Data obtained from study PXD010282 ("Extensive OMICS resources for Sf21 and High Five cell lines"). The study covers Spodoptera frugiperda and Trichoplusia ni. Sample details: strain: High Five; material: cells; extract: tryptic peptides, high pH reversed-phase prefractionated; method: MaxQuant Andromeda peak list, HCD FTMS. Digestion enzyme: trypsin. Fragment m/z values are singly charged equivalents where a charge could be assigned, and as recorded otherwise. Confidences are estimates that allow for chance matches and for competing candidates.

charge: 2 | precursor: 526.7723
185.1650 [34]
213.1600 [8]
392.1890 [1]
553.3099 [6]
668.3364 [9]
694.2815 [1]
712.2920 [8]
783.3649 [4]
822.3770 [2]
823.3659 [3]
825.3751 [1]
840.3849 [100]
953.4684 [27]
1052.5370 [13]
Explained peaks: 185.1650 [a(2)] | 213.1600 [b(2)] | 392.1890 [y(6)^2+] | 553.3099 [y(4)] | 668.3364 [y(5)] | 783.3649 [y(6)] | 822.3770 [y(7)-H2O] | 823.3659 [y(7)-NH3] | 840.3849 [y(7)] | 953.4684 [y(8)] | 1052.5370 [precursor]
Rank 1: VIGDDSYRK (prob. 0.99)
PTMs: none; Calculated mass: 1051.5298 Da; Precursor mass error: +0.2 ppm; Share of listed intensity explained: 95%; Residues whose order the peaks leave open: S6-K9